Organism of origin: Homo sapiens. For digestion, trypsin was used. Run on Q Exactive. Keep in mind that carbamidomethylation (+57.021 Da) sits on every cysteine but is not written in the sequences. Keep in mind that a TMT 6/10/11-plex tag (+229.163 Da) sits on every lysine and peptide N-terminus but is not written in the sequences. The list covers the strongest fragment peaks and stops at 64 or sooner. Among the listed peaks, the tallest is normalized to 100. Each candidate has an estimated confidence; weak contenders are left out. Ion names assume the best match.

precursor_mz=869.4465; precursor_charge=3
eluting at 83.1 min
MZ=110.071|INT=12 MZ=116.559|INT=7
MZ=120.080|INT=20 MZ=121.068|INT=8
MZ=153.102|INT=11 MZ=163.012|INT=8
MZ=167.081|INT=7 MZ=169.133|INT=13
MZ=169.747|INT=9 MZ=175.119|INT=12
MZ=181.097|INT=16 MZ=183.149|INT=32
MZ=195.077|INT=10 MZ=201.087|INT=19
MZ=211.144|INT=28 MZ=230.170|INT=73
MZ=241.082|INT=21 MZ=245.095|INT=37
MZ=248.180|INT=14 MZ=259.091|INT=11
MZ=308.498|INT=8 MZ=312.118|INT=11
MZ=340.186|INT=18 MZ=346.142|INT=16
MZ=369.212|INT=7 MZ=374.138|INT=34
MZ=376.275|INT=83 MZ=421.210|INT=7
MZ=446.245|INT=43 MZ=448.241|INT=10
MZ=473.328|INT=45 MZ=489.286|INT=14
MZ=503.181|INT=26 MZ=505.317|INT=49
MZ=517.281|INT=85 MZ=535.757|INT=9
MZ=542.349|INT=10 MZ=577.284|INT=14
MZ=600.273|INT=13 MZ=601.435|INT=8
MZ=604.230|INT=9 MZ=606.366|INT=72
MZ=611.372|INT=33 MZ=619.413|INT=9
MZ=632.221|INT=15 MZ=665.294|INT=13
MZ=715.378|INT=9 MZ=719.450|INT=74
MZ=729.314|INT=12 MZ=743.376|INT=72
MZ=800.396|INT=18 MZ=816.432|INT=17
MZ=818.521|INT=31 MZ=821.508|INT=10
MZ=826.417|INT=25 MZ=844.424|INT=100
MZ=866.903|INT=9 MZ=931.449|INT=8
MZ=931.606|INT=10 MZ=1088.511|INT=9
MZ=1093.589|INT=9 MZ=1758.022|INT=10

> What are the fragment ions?
376.275 y1 +K, 505.317 y2 +E, 606.366 y3 +T, 719.450 y4 +L, 818.521 y5 +V, 931.606 y6 +L, 446.245 b2 +SE, 517.281 b3 +A, 743.376 b5 +PE, 844.424 b6 +T, 1088.511 b8 +PM(+15.99), 826.417 b6-H2O, 489.286 a3, 715.378 a5, 816.432 a6, 201.087 int EA, 241.082 int EE-H2O, 245.095 int PM(+15.99), 259.091 int EE, 346.142 int TPM(+15.99), 374.138 int PM(+15.99)E, 503.181 int PM(+15.99)EE, 632.221 int PM(+15.99)EEE, 230.170 cleaved tag

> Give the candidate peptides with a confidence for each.
1. SEAPETPM(+15.99)EEEAELVLTEK, 99%

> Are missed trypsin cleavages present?
No site was missed.